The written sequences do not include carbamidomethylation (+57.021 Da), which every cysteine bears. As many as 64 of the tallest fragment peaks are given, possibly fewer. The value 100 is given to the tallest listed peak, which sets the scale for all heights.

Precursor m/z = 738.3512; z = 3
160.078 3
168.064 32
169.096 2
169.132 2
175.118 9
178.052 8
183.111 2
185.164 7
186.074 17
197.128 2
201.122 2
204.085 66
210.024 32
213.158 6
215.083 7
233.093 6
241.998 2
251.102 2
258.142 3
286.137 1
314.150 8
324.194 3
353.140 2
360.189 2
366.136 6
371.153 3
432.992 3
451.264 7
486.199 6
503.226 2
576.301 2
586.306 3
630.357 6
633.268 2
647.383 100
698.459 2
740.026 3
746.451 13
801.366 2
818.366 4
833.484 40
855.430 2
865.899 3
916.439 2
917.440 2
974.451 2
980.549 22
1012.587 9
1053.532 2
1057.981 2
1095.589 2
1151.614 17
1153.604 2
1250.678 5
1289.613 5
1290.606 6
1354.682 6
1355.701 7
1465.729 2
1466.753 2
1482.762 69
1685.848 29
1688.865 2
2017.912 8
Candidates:
- MTVGN[Glycan:HexNAc2Hex2]FSVPVYIR | 0.90
PTMs: an N-glycan of composition HexNAc2Hex2 on N5
Formula: C96H153N19O38S
Error: -1.2 ppm
Bond coverage: 8 of 12
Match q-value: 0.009
Measured neutral mass: 2212.032 Da
Order not shown by the fragments: M1-T2, G4-N5, P9-V10, Y11-I12
Fragment ions: 168.064 is HexNAc-2H2O | 169.132 is int(VP-28) | 175.118 is y1 | 183.111 is int(TV-18) | 186.074 is HexNAc-H2O | 197.128 is int(VP) | 201.122 is int(TV) | 204.085 is HexNAc | 215.083 is b2-18 | 233.093 is b2 | 258.142 is int(TVG) | 314.150 is b3-18 | 324.194 is y5^2 | 360.189 is int(PVY) | 366.136 is HexHexNAc | 451.264 is y3 | 486.199 is b5-17 | 503.226 is b5 | 630.357 is y5-17 | 633.268 is b6-17 | 647.383 is y5 | 746.451 is y6 | 833.484 is y7 | 980.549 is y8 | 1151.614 is y10 | 1250.678 is y11 | 1482.762 is Y0 | 1685.848 is Y1

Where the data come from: Taxon: Homo sapiens. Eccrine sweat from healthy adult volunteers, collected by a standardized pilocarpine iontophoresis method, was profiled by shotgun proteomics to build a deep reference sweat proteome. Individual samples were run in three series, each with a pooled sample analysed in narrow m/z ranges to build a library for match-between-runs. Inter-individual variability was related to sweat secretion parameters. Sample conditions: material: eccrine sweat; clinical group: healthy. The digesting enzyme was trypsin. Instrument used: Q Exactive Plus. Processing: isotope clusters collapsed and converted to charge 1; other peaks left as measured.